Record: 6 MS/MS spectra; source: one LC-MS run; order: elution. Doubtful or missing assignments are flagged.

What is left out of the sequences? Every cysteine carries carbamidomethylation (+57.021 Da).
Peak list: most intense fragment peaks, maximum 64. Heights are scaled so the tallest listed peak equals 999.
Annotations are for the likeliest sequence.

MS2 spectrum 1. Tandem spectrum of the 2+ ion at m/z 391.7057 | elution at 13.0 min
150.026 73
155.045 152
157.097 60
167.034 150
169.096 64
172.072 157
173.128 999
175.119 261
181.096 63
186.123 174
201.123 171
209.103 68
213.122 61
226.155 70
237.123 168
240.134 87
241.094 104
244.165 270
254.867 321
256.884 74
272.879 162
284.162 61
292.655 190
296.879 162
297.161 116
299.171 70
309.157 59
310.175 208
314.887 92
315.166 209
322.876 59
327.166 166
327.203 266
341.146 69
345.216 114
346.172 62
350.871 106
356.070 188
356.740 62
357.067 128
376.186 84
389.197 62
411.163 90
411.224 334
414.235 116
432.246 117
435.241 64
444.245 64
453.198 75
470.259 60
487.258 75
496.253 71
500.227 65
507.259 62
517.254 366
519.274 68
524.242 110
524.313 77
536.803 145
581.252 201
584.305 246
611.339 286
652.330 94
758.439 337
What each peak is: {"155.05": "b2-NH3", "172.07": "b2", "241.09": "b3-H2O", "310.18": "y2", "411.22": "y3", "524.31": "y4", "611.34": "y5"}
Top hit: GNSLTYK (65%)

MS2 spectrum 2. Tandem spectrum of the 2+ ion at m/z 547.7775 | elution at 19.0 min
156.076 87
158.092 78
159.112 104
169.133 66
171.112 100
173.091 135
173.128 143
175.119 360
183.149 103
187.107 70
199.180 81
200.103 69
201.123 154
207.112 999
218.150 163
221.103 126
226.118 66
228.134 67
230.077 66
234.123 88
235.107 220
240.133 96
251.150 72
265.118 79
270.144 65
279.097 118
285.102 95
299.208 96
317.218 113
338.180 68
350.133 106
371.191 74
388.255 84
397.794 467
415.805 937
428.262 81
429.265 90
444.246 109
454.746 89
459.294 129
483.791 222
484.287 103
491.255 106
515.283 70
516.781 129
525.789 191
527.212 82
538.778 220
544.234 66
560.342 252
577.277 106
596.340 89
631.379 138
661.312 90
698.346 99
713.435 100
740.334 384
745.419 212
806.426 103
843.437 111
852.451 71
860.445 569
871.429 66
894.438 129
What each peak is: no assignments
Top hit: no reliable match

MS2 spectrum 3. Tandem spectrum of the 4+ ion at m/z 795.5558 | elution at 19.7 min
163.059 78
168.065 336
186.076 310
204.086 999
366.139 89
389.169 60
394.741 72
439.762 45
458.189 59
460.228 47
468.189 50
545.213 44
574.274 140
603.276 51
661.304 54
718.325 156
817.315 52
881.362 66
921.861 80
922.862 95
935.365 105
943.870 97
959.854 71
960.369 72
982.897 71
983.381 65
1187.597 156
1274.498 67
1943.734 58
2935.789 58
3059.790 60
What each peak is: no assignments
Top hit: unidentified

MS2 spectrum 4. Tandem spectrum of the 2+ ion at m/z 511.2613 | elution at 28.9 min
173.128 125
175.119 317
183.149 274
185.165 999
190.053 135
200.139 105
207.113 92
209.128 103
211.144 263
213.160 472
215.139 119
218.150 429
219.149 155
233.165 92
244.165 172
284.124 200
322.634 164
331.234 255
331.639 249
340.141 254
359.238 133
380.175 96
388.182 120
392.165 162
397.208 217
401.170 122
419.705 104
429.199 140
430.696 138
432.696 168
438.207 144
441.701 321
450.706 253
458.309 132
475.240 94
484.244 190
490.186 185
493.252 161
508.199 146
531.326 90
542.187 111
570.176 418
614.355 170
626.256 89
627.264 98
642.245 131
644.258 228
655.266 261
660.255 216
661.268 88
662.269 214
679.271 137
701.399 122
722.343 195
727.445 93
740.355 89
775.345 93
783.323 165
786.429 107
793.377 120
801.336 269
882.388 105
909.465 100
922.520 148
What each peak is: no assignments
Top hit: unassigned

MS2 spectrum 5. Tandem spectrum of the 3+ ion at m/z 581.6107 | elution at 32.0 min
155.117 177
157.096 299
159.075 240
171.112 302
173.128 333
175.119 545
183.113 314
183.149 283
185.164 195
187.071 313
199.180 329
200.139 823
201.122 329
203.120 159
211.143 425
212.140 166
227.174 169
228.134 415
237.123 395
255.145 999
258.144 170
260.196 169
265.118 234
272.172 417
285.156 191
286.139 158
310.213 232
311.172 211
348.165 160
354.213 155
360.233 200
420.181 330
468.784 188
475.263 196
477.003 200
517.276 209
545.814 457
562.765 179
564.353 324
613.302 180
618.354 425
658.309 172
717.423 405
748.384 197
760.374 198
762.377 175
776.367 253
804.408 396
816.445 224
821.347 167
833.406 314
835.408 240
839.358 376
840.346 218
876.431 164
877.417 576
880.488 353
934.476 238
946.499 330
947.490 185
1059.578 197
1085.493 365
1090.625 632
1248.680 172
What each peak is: no assignments
Top hit: not identified

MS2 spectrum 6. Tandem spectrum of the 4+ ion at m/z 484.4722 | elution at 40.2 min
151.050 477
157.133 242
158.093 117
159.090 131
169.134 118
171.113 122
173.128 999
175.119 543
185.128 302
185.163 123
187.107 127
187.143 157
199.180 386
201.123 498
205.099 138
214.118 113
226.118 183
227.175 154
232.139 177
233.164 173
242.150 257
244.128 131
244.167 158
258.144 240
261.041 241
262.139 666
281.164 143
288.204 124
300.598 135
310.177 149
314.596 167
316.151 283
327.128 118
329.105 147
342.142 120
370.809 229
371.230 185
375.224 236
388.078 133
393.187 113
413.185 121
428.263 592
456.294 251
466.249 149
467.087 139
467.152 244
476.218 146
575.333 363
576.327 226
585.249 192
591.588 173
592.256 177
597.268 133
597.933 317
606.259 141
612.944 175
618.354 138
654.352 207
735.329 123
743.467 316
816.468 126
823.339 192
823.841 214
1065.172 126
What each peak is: no assignments
Top hit: none found

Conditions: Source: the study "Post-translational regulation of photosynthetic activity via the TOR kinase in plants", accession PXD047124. Biological source: Nicotiana benthamiana. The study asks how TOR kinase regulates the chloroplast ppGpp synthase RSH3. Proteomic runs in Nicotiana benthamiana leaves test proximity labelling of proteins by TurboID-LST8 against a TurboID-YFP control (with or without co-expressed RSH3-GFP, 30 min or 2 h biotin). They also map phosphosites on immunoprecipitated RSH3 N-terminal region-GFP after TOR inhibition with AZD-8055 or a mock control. Protein digestion was performed with trypsin. Which instrument and fragmentation? Q Exactive and HCD.